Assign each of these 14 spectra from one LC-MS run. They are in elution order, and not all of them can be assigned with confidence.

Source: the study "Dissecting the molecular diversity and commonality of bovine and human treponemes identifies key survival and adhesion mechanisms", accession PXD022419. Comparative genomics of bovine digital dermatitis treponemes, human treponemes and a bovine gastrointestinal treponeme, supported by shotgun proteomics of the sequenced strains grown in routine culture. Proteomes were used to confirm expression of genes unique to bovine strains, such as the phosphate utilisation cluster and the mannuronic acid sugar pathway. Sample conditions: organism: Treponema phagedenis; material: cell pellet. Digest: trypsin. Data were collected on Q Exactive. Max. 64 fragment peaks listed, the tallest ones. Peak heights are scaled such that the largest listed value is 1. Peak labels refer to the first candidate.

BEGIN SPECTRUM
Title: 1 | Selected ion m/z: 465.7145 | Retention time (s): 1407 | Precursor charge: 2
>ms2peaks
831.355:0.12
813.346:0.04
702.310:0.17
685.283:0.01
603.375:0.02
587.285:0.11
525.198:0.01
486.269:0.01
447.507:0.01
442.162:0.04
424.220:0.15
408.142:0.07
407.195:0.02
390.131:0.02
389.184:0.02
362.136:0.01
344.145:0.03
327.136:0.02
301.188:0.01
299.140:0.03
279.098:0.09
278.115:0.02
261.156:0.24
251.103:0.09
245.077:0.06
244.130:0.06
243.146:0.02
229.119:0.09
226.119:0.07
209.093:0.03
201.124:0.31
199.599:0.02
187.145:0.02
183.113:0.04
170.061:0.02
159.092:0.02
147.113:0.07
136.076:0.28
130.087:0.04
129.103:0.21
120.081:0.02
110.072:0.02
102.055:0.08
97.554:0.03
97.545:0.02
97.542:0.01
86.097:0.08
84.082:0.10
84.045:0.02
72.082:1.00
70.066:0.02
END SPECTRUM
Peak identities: y1 (147.113); y2 (261.156); y3 (424.220); y4 (587.285); y5 (702.310); y6 (831.355); b2 (229.119); b3 (344.145); y1-H2O (129.103); y1-NH3 (130.087); y2-H2O (243.146); y2-NH3 (244.130); y3-NH3 (407.195); y5-NH3 (685.283); y6-H2O (813.346); a2 (201.124); internal ED (245.077); internal DY-CO (251.103); internal YN (278.115); internal DY (279.098); internal YY-CO (299.140); internal YY (327.136); internal EDY-H2O (390.131); internal EDY (408.142); internal DYY (442.162); imm V (72.082); imm E-H2O (84.045); imm K-NH3 (84.082); imm E (102.055); imm Y (136.076)
Candidate peptides: {"VEDYYNK": "very strong, 99%"}

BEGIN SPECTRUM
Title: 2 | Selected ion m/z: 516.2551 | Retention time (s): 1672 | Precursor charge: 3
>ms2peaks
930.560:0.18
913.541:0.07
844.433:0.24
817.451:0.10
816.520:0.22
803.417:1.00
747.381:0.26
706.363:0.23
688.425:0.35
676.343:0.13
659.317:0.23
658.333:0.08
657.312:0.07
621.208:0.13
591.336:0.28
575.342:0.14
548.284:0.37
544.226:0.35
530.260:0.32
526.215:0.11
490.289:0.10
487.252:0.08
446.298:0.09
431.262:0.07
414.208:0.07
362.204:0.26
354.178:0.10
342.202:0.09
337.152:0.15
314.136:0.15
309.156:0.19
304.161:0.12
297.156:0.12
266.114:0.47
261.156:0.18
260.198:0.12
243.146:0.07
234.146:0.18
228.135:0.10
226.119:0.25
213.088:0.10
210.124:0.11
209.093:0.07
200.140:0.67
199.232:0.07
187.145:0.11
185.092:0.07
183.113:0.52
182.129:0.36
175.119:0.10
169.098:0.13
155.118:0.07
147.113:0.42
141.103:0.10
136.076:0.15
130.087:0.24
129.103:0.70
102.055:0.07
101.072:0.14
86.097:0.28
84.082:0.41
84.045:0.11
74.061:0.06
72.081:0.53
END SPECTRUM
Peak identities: y1 (175.119); y2 (304.161); y4 (530.260); a1 (74.061); imm E-H2O (84.045); imm K-NH3 (84.082); imm L/I (86.097); imm E (102.055); imm Y (136.076)
Candidate peptides: {"TNEKNPGYLPEER": "strong, 90%"}
Probable co-eluting peptide: VNKLEVLSK [z=2] - y1 (147.113); y2 (234.146); y4 (446.298); y5 (575.342); y6 (688.425); y7 (816.520); y8 (930.560)

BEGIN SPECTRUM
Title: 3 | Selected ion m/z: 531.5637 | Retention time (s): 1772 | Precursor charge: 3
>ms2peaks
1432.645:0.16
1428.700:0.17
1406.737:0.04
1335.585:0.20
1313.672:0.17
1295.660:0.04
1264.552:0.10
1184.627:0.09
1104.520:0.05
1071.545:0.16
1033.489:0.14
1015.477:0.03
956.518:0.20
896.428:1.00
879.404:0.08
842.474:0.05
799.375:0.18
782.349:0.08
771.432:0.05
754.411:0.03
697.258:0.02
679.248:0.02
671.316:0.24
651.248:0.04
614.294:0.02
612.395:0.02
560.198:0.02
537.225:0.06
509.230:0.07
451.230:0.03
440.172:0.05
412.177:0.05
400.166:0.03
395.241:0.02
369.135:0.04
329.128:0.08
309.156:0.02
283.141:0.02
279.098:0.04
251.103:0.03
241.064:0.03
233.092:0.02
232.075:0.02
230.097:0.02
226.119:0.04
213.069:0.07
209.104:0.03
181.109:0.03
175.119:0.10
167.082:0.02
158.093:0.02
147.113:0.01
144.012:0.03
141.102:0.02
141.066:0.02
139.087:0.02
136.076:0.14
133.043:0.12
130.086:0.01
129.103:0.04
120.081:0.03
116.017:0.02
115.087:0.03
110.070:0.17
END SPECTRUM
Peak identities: y1 (175.119); y3 (451.230); y3++ (226.119); y4 (614.294); y5 (671.316); y6 (799.375); y7 (896.428); y8 (1033.489); y9 (1104.520); y10 (1264.552); y11 (1335.585); y12 (1432.645); b3 (329.128); b5 (560.198); b6 (697.258); y1-NH3 (158.093); y6-NH3 (782.349); y7-NH3 (879.404); y8-H2O (1015.477); b6-H2O (679.248); a1 (133.043); a2 (230.097); internal AH-CO (181.109); internal AH (209.104); internal AC[+57.0215] (232.075); internal PQG (283.141); internal C[+57.0215]AH (369.135); internal PAC[+57.0215]A (400.166); internal AC[+57.0215]AH (440.172); internal PAC[+57.0215]AH (537.225); imm H (110.070); imm F (120.081); imm Y (136.076)
Candidate peptides: {"C[+57.0215]PAC[+57.0215]AHPQGYFER": "very strong, 99%"}

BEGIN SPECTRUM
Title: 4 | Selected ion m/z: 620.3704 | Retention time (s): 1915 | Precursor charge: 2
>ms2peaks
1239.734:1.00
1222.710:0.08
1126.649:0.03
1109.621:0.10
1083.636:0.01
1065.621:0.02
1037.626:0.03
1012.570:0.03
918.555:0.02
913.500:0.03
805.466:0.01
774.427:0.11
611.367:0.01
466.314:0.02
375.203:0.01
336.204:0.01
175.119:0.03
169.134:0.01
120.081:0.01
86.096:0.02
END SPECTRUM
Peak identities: y1 (175.119); y6 (774.427); y9 (1126.649); b4 (466.314); b8 (918.555); b9 (1065.621); y7-NH3 (913.500); y8-NH3 (1012.570); y9-NH3 (1109.621); a9 (1037.626); p-H2O++ (611.367); p (1239.734); imm L/I (86.096); imm F (120.081)
Candidate peptides: {"IPVRPVQQFR": "strong, 90%"}

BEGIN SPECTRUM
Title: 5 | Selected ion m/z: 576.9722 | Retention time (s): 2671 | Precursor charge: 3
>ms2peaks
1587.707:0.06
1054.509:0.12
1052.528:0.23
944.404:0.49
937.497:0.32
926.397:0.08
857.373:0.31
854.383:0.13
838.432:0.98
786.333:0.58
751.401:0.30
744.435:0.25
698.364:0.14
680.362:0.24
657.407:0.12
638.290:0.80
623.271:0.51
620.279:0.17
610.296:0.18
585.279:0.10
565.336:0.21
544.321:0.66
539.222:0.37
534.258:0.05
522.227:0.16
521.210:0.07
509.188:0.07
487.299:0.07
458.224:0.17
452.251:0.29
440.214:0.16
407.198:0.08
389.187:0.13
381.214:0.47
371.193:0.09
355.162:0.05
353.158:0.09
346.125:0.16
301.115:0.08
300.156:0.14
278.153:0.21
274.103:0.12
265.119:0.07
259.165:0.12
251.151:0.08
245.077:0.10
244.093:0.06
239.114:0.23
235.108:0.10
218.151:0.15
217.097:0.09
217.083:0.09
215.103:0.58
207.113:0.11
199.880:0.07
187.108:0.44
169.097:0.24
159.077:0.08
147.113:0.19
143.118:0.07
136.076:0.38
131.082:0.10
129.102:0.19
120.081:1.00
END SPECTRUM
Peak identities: y4 (487.299); y5 (544.321); y6 (657.407); y7 (744.435); b2 (251.151); b5 (585.279); b6 (698.364); imm Y (136.076)
Candidate peptides: {"LHYGNISEASIGAIQR": "strong, 90%"}
Probable co-eluting peptide: THNEGVFSAYTDEMK [z=3] - y1 (147.113); b2 (239.114); y2 (278.153); b3 (353.158); y3 (407.198); y4 (522.227); b5 (539.222); y5 (623.271); b6 (638.290); y6 (786.333); y7 (857.373); y8 (944.404)

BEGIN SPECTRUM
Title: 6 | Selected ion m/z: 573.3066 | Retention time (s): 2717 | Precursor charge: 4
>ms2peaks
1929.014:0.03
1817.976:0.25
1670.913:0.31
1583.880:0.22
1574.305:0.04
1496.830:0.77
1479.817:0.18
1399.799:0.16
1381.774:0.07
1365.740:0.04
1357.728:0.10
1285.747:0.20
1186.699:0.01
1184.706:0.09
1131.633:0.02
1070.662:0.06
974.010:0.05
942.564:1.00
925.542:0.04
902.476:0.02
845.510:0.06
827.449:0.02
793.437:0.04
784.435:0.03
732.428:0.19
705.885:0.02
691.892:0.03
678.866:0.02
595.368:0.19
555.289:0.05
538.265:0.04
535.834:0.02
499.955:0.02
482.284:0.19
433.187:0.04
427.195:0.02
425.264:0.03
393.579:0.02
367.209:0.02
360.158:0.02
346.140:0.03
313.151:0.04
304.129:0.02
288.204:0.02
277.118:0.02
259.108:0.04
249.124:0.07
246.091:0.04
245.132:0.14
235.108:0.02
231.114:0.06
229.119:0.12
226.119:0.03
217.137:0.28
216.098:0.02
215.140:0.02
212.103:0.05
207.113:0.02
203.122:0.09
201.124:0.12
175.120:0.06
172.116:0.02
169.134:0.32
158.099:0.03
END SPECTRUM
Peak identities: y1 (175.120); y2 (288.204); y3 (425.264); y4 (482.284); y5 (595.368); y6 (732.428); y7 (845.510); y8 (942.564); y9 (1070.662); y9++ (535.834); y10 (1184.706); y11 (1285.747); y12 (1399.799); y14 (1583.880); y15 (1670.913); y16 (1817.976); y17++ (974.010); b2 (245.132); y8-NH3 (925.542); y12-H2O (1381.774); y12-NH3++ (691.892); y13-NH3 (1479.817); y15-NH3++ (827.449); y17-H2O (1929.014); a2 (217.137); internal VE-CO (201.124); internal FS-CO (207.113); internal PN (212.103); internal NT (216.098); internal VE (229.119); internal FS (235.108); internal EF-CO (249.124); internal EF-H2O (259.108); internal EF (277.118); internal PNT (313.151); internal MVE (360.158); internal PNTN (427.195); internal PNTNK (555.289)
Candidate peptides: {"IMVEFSSPNTNKPLHLGHLR": "strong, 90%"}

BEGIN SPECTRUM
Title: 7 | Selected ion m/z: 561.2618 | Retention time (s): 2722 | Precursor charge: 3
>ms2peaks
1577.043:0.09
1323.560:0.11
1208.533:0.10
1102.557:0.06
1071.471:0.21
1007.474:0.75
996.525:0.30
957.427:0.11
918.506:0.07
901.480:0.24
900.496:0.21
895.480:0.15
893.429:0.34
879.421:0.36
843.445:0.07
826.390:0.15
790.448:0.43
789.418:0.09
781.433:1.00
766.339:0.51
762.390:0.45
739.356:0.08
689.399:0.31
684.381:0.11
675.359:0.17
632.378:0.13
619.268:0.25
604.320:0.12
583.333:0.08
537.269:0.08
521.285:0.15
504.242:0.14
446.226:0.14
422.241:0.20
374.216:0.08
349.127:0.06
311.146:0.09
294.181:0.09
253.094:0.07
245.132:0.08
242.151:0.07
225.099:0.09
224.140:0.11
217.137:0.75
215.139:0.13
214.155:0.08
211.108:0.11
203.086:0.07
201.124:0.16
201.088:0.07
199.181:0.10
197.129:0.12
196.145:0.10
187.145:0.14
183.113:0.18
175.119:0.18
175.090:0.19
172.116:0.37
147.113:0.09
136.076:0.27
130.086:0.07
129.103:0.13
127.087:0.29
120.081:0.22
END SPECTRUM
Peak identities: y1 (175.119); y3 (374.216); y4 (521.285); y6 (739.356); y7 (826.390); y8 (957.427); y9 (1071.471); y10 (1208.533); y5-CH4SO (604.320); y6-CH4SO (675.359); y7-CH4SO (762.390); y8-CH4SO (893.429); y9-CH4SO (1007.474); b2-CH4SO (183.113); b8-CH4SO (879.421); imm F (120.081)
Candidate peptides: {"M[+15.9949]VINHNMSAM[+15.9949]FAQR": "strong, 90%"}

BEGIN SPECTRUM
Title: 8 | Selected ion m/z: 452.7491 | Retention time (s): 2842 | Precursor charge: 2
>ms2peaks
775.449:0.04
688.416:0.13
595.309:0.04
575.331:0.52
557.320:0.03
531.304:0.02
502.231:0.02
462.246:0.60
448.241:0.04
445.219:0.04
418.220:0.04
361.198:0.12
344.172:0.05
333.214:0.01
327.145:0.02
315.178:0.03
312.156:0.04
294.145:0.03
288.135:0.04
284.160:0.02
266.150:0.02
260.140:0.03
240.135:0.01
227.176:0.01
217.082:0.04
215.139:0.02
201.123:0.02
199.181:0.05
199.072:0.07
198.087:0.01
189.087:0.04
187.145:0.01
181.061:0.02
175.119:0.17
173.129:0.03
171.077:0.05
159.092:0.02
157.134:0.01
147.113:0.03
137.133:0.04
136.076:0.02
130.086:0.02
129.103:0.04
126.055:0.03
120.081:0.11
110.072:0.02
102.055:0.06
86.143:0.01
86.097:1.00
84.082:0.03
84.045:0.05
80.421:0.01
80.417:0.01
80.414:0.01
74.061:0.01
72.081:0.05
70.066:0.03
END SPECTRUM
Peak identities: y1 (175.119); y2 (361.198); y3 (462.246); y4 (575.331); y5 (688.416); y6 (775.449); b2 (217.082); y2-NH3 (344.172); y3-NH3 (445.219); y4-H2O (557.320); b2-H2O (199.072); b3-H2O (312.156); a1 (102.055); a2 (189.087); internal SI-CO (173.129); internal IT-CO (187.145); internal II-CO (199.181); internal SI (201.123); internal IT (215.139); internal II (227.176); internal TW-CO (260.140); internal TW (288.135); imm T (74.061); imm E-H2O (84.045); imm L/I (86.097); imm W (159.092)
Candidate peptides: {"ESIITWR": "very strong, 99%"}

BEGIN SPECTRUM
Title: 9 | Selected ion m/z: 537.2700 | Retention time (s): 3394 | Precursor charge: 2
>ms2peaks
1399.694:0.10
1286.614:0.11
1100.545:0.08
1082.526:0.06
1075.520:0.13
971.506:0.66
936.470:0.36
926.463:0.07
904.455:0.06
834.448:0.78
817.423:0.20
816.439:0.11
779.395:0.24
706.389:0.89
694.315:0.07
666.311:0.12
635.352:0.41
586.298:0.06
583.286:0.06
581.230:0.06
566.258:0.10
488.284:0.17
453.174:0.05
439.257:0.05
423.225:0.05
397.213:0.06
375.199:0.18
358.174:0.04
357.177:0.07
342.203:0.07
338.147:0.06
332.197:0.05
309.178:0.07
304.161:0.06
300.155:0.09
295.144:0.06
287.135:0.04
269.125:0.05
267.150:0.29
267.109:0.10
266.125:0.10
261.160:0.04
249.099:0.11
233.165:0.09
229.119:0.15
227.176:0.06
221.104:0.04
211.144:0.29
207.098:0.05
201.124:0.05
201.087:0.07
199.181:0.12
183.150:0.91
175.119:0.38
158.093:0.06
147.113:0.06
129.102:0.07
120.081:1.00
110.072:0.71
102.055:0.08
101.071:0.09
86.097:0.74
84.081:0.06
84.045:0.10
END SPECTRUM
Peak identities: y1 (147.113); y3 (423.225); y5 (666.311); y6 (779.395); y7 (926.463); b2 (295.144); y1-H2O (129.102); a2 (267.150); internal IEN (357.177); imm E-H2O (84.045); imm K-NH3 (84.081); imm L/I (86.097); imm E (102.055); imm F (120.081)
Candidate peptides: {"FFIENFEK": "very strong, 99%"}

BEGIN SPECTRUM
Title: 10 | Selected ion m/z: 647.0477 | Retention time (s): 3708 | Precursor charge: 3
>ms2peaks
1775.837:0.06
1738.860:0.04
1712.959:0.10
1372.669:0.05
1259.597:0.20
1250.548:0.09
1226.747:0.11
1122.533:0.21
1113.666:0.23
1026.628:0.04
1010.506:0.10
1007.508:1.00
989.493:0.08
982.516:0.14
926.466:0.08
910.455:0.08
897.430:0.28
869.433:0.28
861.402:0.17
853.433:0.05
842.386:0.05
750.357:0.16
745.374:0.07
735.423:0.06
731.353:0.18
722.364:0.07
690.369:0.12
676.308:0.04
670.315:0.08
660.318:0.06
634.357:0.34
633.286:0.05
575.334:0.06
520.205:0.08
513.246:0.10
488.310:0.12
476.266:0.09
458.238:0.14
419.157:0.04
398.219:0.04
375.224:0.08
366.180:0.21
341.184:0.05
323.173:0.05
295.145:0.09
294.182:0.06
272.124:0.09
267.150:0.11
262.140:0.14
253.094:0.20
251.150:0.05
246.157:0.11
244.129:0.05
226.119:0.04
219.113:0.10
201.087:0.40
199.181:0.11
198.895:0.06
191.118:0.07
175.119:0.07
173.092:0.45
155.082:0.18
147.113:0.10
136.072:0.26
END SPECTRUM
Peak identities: y1 (147.113); y10 (1026.628); y11 (1113.666); y12 (1226.747); y14++ (735.423); y17 (1712.959); a2 (199.181)
Candidate peptides: {"LLSGVDQISNAVKVTLGPK": "strong, 90%"}
Probable co-eluting peptide: AEAFFLHDPGYSDLLDK [z=3] - b2 (201.087); y2 (262.140); b3 (272.124); y3 (375.224); y4 (488.310); y6 (690.369); y7 (853.433); y8 (910.455); y9 (1007.508); y10 (1122.533); y11 (1259.597); y12 (1372.669)

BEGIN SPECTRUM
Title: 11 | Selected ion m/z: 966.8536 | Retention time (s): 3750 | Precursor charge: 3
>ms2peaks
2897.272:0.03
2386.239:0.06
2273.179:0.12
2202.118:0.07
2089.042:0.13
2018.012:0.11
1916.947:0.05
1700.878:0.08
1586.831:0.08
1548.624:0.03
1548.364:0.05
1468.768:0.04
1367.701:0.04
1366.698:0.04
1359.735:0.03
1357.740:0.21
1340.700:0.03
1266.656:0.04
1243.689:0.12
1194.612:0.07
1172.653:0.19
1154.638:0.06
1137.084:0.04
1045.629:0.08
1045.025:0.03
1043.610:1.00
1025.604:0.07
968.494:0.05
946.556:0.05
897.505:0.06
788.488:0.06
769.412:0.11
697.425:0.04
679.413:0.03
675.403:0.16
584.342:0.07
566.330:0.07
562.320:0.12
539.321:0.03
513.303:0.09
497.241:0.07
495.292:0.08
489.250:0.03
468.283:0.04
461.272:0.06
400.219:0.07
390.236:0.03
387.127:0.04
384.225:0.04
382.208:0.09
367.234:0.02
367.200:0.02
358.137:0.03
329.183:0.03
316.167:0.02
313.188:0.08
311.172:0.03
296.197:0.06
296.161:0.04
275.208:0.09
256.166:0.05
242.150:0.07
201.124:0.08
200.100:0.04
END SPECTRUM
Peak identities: y2 (275.208); y3 (390.236); y4 (461.272); y5 (562.320); y6 (675.403); y7 (788.488); y9 (946.556); y10 (1043.610); y11 (1172.653); y12 (1243.689); y13 (1357.740); y15 (1586.831); y16 (1700.878); y18 (1916.947); y19 (2018.012); y20 (2089.042); y20++ (1045.025); y21 (2202.118); y22 (2273.179); y22++ (1137.084); y23 (2386.239); b2 (201.124); b5 (513.303); b7 (697.425); y10-H2O (1025.604); y11-H2O (1154.638); y13-NH3 (1340.700); y14-NH3 (1468.768); b3-H2O (296.197); b5-H2O (495.292); b7-H2O (679.413); internal IQ (242.150); internal ALA (256.166); internal SIQ-H2O (311.172); internal IQA (313.188); internal SIQ (329.183); internal QALA (384.225); internal SIQA (400.219)
Candidate peptides: {"LSIQALAIATSENTQNAEPGTILTADKK": "very strong, 99%"}

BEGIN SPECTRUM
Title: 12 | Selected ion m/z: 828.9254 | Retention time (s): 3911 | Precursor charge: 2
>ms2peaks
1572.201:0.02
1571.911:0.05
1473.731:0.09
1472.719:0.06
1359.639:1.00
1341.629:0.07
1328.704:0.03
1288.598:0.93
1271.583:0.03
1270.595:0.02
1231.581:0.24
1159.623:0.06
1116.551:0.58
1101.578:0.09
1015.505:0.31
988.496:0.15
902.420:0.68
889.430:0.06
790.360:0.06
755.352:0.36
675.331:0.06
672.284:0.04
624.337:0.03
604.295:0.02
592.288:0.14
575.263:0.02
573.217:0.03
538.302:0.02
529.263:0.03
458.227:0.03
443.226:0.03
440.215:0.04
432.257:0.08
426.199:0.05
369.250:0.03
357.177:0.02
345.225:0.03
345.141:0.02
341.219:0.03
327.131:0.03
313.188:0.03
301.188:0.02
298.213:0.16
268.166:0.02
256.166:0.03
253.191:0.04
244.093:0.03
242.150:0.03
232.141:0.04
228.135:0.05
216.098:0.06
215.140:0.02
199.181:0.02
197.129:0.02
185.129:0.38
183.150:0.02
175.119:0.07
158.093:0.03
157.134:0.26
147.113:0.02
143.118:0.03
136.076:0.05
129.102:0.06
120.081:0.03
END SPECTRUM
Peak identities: y1 (175.119); y2 (232.141); y3 (345.225); y4 (432.257); y5 (592.288); y6 (755.352); y7 (902.420); y8 (1015.505); y9 (1116.551); y10 (1231.581); y11 (1288.598); y12 (1359.639); y13 (1472.719); b2 (185.129); b3 (298.213); b4 (369.250); y1-NH3 (158.093); y5-NH3 (575.263); y11-H2O (1270.595); y11-NH3 (1271.583); y12-H2O (1341.629); b7-H2O (624.337); a2 (157.134); internal TL-H2O (197.129); internal TL (215.140); internal IAG (242.150); internal AGD (244.093); internal AGDT (345.141); internal IAGD (357.177); imm F (120.081); imm Y (136.076); y13 13C (1473.731)
Candidate peptides: {"ALIAGDTLFYC[+57.0215]SIGR": "very strong, 99%"}
Probable co-eluting peptide: SAGINLIVVDAGDDVAK [z=2] - y1 (147.113); b3 (216.098); b5 (443.226); y6 (604.295); y7 (675.331); y8 (790.360); y9 (889.430); y10 (988.496); y11 (1101.578); y13 (1328.704)

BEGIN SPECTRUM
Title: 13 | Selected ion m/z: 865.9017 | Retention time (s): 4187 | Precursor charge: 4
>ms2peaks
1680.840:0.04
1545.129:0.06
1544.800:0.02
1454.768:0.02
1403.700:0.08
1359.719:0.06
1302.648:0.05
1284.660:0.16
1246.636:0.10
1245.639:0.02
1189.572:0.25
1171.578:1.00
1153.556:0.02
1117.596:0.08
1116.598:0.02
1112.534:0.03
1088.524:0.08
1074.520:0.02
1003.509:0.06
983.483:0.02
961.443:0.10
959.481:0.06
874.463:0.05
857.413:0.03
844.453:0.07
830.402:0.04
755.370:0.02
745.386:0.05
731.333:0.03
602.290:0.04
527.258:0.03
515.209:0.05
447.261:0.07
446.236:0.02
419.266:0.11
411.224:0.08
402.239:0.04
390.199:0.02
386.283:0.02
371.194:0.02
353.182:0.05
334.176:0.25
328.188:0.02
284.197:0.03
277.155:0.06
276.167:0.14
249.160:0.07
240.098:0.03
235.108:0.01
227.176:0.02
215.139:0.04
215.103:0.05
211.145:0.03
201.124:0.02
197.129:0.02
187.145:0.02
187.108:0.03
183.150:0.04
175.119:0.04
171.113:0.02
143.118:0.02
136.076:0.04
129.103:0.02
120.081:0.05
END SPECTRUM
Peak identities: y3 (390.199); y4 (527.258); y6 (755.370); y8 (983.483); y9 (1112.534); b2 (171.113); y1-H2O (129.103); a2 (143.118); imm F (120.081)
Candidate peptides: {"LGESSLMDFNMDVHPDVQFSVEDIDIHNEK": "weak, 60%"}
Probable co-eluting peptide: LYGIIPIMVENPDTR [z=2] - y1 (175.119); y2 (276.167); b2 (277.155); b3 (334.176); b4 (447.261); y5 (602.290); y6 (731.333); y7 (830.402); y8 (961.443); y10 (1171.578); y11 (1284.660); y13 (1454.768)

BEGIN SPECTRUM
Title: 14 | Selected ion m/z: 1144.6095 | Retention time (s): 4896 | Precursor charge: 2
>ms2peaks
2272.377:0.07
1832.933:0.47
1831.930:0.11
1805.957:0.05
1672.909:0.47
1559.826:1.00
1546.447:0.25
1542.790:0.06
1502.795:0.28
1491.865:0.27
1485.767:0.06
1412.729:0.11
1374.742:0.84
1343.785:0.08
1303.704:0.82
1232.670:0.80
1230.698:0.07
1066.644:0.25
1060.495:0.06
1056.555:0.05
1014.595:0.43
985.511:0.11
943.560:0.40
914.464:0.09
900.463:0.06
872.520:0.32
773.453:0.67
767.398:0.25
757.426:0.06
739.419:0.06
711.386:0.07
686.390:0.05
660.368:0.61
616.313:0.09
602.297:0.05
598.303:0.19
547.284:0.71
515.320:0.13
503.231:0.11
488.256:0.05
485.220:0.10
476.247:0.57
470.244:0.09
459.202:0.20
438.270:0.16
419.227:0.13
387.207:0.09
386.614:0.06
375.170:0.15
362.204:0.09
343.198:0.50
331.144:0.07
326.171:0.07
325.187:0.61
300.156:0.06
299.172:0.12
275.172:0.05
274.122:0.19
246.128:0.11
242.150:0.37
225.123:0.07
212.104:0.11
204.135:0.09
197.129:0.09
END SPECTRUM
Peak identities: y2 (204.135); y3 (275.172); y4 (362.204); y5 (419.227); y6 (476.247); y7 (547.284); y8 (660.368); y9 (773.453); y10 (872.520); y11 (943.560); y12 (1014.595); y14 (1232.670); y15 (1303.704); y16 (1374.742); y17 (1502.795); y18 (1559.826); y19 (1672.909); y20 (1832.933); b2 (242.150); b3 (343.198); b5 (616.313); b9 (985.511); b10 (1056.555); y17-NH3 (1485.767); y18-NH3 (1542.790); b2-NH3 (225.123); b3-H2O (325.187); b3-NH3 (326.171); b4-H2O (438.270); b5-H2O (598.303); b6-H2O (711.386); internal IC[+57.0215]-CO (246.128); internal IC[+57.0215] (274.122); internal LGQ (299.172); internal C[+57.0215]LG (331.144); internal TIC[+57.0215] (375.170); internal IC[+57.0215]L (387.207); internal C[+57.0215]LGQ (459.202); internal TIC[+57.0215]L (488.256); internal QTIC[+57.0215] (503.231)
Candidate peptides: {"IQTIC[+57.0215]LGQAASMAAVLLAGGSAGK": "very strong, 99%"}